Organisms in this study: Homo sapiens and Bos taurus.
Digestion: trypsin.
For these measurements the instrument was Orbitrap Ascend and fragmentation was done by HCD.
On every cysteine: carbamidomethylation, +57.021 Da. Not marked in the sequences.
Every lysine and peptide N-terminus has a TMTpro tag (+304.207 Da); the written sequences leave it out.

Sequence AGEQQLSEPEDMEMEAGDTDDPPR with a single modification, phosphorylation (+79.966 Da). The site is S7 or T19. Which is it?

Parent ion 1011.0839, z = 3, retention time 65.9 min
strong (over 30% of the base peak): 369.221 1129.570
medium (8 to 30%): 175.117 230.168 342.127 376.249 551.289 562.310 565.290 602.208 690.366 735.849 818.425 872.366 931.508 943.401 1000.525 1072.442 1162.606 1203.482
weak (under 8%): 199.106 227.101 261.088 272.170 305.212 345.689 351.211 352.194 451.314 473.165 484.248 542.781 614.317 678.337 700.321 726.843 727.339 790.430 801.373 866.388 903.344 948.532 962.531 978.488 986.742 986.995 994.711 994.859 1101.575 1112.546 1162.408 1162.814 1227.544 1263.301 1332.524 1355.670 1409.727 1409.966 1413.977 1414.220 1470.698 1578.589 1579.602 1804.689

A fit to y8 at 872.366, y9 at 943.401 and y11 at 1203.482 is obtained with S7 and not with T19. Localized to S7: AGEQQLS[+79.9663]EPEDMEMEAGDTDDPPR.

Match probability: 99%
Fragment ions: 175.117 (y1), 199.106 (int EP-CO), 227.101 (int EP), 261.088 (int ME), 272.170 (y2), 305.212 (intact tag), 342.127 (int PED), 351.211 (y3-H2O), 352.194 (y3-NH3), 369.221 (y3), 376.249 (b1), 473.165 (int PEDM), 484.248 (y4), 562.310 (b3), 602.208 (int PEDME), 690.366 (b4), 700.321 (y6), 790.430 (a5), 818.425 (b5), 872.366 (y8), 931.508 (b6), 943.401 (y9), 1000.525 (b7-H3PO4), 1072.442 (y10), 1129.570 (b8-H3PO4), 1203.482 (y11), 1227.544 (b8), 1332.524 (y12), 1355.670 (b10-H3PO4), 1470.698 (b11-H3PO4), 1578.589 (y14), 1579.602 (y14 13C), 1804.689 (y16)